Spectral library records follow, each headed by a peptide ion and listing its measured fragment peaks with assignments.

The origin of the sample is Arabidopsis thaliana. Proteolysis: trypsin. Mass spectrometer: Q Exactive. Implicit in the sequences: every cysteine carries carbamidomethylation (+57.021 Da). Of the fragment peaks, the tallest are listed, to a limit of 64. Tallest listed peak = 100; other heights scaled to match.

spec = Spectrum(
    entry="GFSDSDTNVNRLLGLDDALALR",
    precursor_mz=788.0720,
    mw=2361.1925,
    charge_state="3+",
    data=[(543.366, 10, "y5"), (588.255, 2, "b11-H2O++"), (658.390, 8, "y6"), (663.395, 3, "y12++"), (706.436, 6), (714.373, 1), (720.417, 10, "y13++"), (735.349, 2), (769.960, 7, "y14++"), (773.418, 8, "y7"), (782.737, 1), (826.977, 12, "y15++"), (877.500, 32, "y16++"), (886.511, 4), (901.505, 2), (906.561, 1), (926.497, 3, "y9-NH3"), (935.013, 21, "y17++"), (943.522, 29, "y9"), (969.521, 7, "y18-H2O++"), (978.529, 49, "y18++"), (985.497, 1), (1027.526, 2, "y19-NH3++"), (1031.525, 2), (1036.043, 41, "y19++"), (1056.611, 10, "y10"), (1070.554, 16, "y20-H2O++"), (1079.559, 100, "y20++"), (1084.541, 3), (1102.513, 2), (1110.626, 3), (1169.692, 4, "y11"), (1615.747, 6)]
)
Estimated probability: 0.99